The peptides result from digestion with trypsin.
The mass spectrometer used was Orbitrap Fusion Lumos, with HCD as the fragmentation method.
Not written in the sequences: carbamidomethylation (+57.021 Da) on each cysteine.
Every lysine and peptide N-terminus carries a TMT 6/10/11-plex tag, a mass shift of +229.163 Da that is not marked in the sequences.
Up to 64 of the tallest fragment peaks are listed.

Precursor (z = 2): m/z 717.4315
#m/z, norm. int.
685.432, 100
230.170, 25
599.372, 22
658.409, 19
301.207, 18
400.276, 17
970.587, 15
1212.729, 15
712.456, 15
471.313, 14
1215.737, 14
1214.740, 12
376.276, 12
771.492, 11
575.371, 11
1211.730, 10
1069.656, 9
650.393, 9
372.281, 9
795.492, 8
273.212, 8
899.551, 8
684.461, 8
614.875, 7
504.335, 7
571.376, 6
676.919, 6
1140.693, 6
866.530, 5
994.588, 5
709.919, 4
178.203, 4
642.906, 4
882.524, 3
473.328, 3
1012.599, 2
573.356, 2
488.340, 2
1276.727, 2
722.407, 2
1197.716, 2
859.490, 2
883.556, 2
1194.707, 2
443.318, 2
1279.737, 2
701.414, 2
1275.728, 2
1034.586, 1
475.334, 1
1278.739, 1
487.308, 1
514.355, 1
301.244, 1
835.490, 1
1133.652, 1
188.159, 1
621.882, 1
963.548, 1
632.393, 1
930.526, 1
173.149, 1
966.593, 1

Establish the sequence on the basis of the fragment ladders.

Taking the precursor at m/z 717.4315 with its charge of 2+, we get a neutral mass of 1432.848 Da.

The y ladder begins at 19.018 (water plus a proton) and is read from the C-terminus:
y1 376.276: +357.258 = K(+229.16)
y2 504.335: +128.059 = Q
y3 575.371: +71.036 = A
y4 722.407: +147.036 = M(+15.99)
y5 835.490: +113.083 = L/I
y6 963.548: +128.058 = Q
y7 1034.586: +71.038 = A
y8 1133.652: +99.066 = V
Last y ion to whole peptide (MH+): 300.20 = A with the terminal +229.16

The b ions, taken from the N-terminus, build up from a proton (1.007):
b1 301.207: +300.200 = A with the terminal +229.16
b2 400.276: +99.069 = V
b3 471.313: +71.037 = A
b4 599.372: +128.059 = Q
b5 712.456: +113.084 = L/I
b6 859.490: +147.034 = M(+15.99)
b7 930.526: +71.036 = A
End of the b ladder to MH+ - H2O: 485.32 = a mass that would fit K(+229.16) + Q

The matched peptide reads AVAQLM(+15.99)AQK and has a calculated mass of 1432.848 Da. The ladders do not distinguish L from I.

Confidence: very strong
Ions assigned:
y1 +K 376.276
y2 +Q 504.335
y3 +A 575.371
y4 +M(+15.99) 722.407
y5 +L 835.490
y6 +Q 963.548
y7 +A 1034.586
y8 +V 1133.652
b1 +A 301.207
b2 +V 400.276
b3 +A 471.313
b4 +Q 599.372
b5 +L 712.456
b6 +M(+15.99) 859.490
b7 +A 930.526
y2-NH3 487.308
y4-CH4SO 658.409
y5-CH4SO 771.492
y6-CH4SO 899.551
y7-CH4SO 970.587
y8-CH4SO 1069.656
b6-CH4SO 795.492
b7-CH4SO 866.530
b8-CH4SO 994.588
a1 273.212
a2 372.281
a3 443.318
a4 571.376
a5 684.461
p-CH4SO²⁺ 685.432
cleaved tag 230.170